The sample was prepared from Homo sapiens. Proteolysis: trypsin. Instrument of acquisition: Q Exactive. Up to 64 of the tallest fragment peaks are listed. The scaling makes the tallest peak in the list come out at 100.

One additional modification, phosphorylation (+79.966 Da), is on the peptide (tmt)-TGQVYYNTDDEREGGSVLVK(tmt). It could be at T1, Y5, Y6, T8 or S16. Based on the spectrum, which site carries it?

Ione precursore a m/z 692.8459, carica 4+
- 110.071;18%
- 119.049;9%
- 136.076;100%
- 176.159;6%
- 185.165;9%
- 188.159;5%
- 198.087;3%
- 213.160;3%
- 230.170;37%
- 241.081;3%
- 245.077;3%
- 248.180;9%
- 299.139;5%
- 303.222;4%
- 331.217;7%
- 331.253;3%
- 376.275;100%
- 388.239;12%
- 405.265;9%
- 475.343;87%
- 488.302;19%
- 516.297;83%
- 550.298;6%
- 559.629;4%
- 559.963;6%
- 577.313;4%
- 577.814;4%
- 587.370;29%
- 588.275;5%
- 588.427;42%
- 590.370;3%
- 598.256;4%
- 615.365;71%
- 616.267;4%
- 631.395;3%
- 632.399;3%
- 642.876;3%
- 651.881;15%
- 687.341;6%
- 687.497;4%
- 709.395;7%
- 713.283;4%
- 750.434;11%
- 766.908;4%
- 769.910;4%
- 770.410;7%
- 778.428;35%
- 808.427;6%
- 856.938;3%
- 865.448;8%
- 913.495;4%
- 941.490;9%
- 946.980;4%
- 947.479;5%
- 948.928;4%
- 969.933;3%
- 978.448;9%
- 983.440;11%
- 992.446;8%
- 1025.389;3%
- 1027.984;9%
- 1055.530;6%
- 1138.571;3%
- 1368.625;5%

b6 at 941.490 and b7 at 1055.530 will fit T8 but will not fit Y6. The assignment to T8 agrees with b5 at 778.428, b6 at 941.490 and b7 at 1055.530, while the assignment to Y5 does not. The site that agrees with b3 at 516.297, b4 at 615.365 and b5 at 778.428 is T8 and not T1. site: T8 | peptide: (tmt)-TGQVYYNT(ph)DDEREGGSVLVK(tmt).

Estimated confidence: 0.99
Annotation: Y immonium (136.08), internal-VL-CO (185.17), internal-VL (213.16), tag ion (230.17), internal-DE (245.08), a1 (303.22), b1 (331.22), y1 (376.28), b2 (388.24), y2 (475.34), a3 (488.30), b3 (516.30), a4 (587.37), y3 (588.43), b4 (615.37), y10-H2O 2+ (642.88), y10 2+ (651.88), y4 (687.50), y11 2+ (709.40), a5 (750.43), y12 2+ (766.91), b5 (778.43), y13-H3PO4 2+ (808.43), y14-H3PO4 2+ (865.45), a6 (913.50), b6 (941.49), y15-H3PO4 2+ (946.98), y15-H3PO4 2+ isotope (947.48), b15-H3PO4 2+ (948.93), b16-H3PO4 2+ (992.45), b7 (1055.53), b8-H3PO4 (1138.57), b10-H3PO4 (1368.63)